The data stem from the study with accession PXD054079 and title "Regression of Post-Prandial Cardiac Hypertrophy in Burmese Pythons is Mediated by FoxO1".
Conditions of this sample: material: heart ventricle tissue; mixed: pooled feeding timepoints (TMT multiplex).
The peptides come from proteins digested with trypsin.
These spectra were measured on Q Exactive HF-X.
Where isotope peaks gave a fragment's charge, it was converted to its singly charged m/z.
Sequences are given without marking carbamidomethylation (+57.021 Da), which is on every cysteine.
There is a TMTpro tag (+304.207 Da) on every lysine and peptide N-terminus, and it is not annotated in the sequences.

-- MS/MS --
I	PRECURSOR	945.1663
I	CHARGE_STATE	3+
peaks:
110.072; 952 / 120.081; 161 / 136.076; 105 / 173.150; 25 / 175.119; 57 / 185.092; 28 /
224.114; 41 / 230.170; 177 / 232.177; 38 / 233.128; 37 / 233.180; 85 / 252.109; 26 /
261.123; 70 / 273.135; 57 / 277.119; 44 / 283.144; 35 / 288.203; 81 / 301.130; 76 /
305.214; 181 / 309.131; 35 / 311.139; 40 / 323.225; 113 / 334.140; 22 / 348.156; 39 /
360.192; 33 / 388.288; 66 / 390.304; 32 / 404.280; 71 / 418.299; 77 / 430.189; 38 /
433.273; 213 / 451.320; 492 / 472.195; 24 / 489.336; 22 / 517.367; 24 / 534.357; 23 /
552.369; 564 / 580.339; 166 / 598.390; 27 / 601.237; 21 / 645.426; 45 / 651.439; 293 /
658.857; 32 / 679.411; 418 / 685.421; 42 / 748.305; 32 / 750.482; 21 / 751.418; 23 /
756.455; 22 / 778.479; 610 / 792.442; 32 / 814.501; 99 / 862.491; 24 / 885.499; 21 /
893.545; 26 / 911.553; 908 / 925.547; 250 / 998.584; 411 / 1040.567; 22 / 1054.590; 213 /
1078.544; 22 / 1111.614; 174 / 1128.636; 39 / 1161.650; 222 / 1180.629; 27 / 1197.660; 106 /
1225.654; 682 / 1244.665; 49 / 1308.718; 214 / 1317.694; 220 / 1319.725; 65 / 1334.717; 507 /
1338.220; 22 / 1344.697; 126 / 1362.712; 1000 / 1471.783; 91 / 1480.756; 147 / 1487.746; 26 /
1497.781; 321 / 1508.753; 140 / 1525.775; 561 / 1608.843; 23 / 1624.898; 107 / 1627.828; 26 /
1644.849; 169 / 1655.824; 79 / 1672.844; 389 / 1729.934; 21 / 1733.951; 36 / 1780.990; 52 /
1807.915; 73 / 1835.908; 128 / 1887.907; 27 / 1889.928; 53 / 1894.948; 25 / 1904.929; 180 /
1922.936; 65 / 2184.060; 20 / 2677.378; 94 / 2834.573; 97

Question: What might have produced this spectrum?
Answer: QFVVFEGNHYFYSPYVTK
ID confidence: 99%

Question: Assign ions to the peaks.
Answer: 451.320 = y1 +K | 552.369 = y2 +T | 651.439 = y3 +V | 814.501 = y4 +Y | 911.553 = y5 +P | 998.584 = y6 +S | 1161.650 = y7 +Y | 1308.718 = y8 +F | 1471.783 = y9 +Y | 1608.843 = y10 +H | 433.273 = b1 +Q | 580.339 = b2 +F | 679.411 = b3 +V | 778.479 = b4 +V | 925.547 = b5 +F | 1054.590 = b6 +E | 1111.614 = b7 +G | 1225.654 = b8 +N | 1362.712 = b9 +H | 1525.775 = b10 +Y | 1672.844 = b11 +F | 1835.908 = b12 +Y | 1922.936 = b13 +S | 534.357 = y2-H2O | 893.545 = y5-H2O | 1344.697 = b9-H2O | 1508.753 = b10-NH3 | 1655.824 = b11-NH3 | 1904.929 = b13-H2O | 750.482 = a4 | 1197.660 = a8 | 1334.717 = a9 | 1497.781 = a10 | 1644.849 = a11 | 1807.915 = a12 | 1894.948 = a13 | 185.092 = internal SP | 224.114 = internal NH-CO | 233.128 = internal PY-CO | 252.109 = internal NH | 261.123 = internal PY | 273.135 = internal HY-CO | 277.119 = internal FE | 283.144 = internal YF-CO | 301.130 = internal HY | 309.131 = internal GNH | 311.139 = internal YF | 334.140 = internal FEG | 348.156 = internal YSP | 360.192 = internal PYV | 472.195 = internal GNHY | 110.072 = Imm-H | 120.081 = Imm-F | 136.076 = Imm-Y | 305.214 = tag ion

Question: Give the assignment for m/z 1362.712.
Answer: The ion at m/z 1362.712 is b9, corresponding to the first 9 residues (QFVVFEGNH), charge 1+.

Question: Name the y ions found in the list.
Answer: y1, y2, y3, y4, y5, y6, y7, y8, y9 and y10.